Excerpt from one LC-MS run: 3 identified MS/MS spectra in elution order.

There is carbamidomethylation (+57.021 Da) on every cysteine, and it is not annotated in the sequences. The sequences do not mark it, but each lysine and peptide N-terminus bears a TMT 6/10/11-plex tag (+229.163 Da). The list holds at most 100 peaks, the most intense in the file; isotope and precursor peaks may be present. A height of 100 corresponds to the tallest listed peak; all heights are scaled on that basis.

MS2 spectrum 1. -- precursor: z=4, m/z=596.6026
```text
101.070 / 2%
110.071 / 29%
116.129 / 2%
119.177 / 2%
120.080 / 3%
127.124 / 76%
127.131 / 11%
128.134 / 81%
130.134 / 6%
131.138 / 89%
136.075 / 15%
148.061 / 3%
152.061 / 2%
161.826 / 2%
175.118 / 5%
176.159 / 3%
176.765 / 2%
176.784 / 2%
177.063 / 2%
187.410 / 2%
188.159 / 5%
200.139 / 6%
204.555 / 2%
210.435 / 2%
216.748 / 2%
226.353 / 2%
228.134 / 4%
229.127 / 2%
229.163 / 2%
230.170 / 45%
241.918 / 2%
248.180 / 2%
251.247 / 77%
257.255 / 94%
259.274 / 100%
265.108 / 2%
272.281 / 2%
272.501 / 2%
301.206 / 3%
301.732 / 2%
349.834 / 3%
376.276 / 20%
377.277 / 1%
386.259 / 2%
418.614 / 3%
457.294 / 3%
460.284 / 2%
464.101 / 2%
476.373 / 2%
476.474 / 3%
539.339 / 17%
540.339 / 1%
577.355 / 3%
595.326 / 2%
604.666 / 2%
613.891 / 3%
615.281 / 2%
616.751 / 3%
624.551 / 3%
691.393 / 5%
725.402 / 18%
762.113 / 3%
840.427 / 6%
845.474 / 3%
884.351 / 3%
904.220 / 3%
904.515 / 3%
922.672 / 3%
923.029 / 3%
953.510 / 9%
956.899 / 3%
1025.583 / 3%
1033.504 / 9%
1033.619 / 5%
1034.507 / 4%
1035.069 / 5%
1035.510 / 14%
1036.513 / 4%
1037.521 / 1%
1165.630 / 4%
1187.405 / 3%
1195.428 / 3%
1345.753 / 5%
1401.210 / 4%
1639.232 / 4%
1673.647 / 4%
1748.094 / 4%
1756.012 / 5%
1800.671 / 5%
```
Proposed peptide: EKEEVKLDADYK
Confidence: strong
Identified fragments:
tag reporter 131.14
tag reporter 128.13
tag reporter 127.12
intact tag 230.17
y1 376.28
y4 725.40
y2 539.34
Imm-Y 136.08
tag reporter 127.13
y6 953.51
tag reporter 130.13
y5 840.43
b10 2+ 923.03
b9 3+ 577.36
y1 13C 377.28
y2 13C 540.34

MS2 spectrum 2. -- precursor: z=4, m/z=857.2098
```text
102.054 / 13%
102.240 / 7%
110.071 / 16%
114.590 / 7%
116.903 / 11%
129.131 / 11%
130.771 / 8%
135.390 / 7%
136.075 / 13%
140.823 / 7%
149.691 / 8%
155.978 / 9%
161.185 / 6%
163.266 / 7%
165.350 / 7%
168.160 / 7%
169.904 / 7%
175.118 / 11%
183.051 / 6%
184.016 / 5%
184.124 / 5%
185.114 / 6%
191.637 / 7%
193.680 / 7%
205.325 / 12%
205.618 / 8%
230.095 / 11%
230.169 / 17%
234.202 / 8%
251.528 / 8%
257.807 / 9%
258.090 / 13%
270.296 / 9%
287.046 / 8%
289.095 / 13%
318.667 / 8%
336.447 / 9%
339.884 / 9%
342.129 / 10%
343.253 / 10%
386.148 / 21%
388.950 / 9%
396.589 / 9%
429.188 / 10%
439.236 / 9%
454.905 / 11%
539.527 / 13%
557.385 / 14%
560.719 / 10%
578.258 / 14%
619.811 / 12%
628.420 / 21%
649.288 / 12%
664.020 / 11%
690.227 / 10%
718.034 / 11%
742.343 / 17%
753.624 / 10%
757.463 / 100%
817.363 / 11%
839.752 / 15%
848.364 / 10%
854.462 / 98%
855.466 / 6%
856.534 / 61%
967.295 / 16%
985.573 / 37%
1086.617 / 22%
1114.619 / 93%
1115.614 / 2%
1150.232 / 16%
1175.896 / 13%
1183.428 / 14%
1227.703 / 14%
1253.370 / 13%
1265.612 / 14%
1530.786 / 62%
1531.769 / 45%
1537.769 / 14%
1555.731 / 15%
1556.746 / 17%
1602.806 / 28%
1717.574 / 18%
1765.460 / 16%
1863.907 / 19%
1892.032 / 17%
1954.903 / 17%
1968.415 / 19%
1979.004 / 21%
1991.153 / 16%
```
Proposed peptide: ITIAEVEEIVPCGAIAPEDVHVPHAFVQR
Confidence: strong
Identified fragments:
b5 757.46
y7 854.46
b8 1114.62
y13 1530.79
b7 985.57
a8 1086.62
internal PCGA 386.15
b4 628.42
intact tag 230.17
Imm-H 110.07
b9 1227.70
internal PEDVH 578.26
b3 557.39
internal CGA 289.10
Imm-E 102.05
tag reporter 129.13
y1 175.12
b1 343.25
internal PED 342.13
y7 13C 855.47
b8 13C 1115.61

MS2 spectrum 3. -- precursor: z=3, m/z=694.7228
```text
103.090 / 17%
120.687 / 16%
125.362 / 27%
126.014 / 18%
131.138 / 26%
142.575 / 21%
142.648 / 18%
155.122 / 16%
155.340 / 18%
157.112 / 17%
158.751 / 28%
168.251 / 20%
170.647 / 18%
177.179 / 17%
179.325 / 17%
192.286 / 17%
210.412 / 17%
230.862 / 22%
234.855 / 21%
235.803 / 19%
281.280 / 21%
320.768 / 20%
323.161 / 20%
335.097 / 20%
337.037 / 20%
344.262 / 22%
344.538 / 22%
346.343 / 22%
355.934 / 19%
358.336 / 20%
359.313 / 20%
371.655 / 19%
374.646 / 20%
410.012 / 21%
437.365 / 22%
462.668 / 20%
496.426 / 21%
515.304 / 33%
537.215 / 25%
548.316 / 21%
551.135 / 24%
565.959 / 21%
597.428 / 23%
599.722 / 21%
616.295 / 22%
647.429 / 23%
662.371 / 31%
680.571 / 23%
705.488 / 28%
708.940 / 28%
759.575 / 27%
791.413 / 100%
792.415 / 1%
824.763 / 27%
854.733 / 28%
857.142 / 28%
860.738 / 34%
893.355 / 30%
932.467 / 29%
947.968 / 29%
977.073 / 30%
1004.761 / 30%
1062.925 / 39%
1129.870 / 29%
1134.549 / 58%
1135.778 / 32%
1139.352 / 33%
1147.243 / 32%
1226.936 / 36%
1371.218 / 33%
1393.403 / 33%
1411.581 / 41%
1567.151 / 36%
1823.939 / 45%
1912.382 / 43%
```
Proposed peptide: DVAFEVEDLQAIFK
Confidence: strong
Identified fragments:
b5 791.41
b8 1134.55
b3 515.30
b4 662.37
tag reporter 131.14
b5 13C 792.42

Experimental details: The sample is from Mytilus galloprovincialis. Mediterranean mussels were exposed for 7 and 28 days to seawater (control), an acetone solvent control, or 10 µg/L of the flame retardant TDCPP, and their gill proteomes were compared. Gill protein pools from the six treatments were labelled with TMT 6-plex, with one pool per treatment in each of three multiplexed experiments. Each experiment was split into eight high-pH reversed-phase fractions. Protease used: trypsin. The measurements were made on LTQ Orbitrap Elite.